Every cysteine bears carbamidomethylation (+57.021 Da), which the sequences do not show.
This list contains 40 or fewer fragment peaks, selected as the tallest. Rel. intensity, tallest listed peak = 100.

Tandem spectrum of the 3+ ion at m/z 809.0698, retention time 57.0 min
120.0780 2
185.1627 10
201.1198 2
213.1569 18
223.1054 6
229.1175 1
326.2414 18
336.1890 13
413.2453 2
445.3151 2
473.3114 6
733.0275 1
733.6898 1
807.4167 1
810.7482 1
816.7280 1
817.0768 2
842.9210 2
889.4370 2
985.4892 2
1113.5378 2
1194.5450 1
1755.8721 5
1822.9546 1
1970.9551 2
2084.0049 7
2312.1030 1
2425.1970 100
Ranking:
1) LDINGNDASLTVVSGTEALHNER: toss-up, 60%
Observed mass: 2424.188 Da
Fragment assignments: 2425.1970 parent; 2084.0049 y20; 985.4892 y19 2+; 1113.5378 y10; 201.1198 a2; 229.1175 b2; 2312.1030 y22

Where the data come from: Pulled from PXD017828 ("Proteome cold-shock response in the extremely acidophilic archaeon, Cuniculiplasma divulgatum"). The sample was prepared from Cuniculiplasma divulgatum. Conditions of this sample: strain: S5 (JCM 30642T); material: cells; medium: modified DSMZ medium 88. Protein cleavage by trypsin.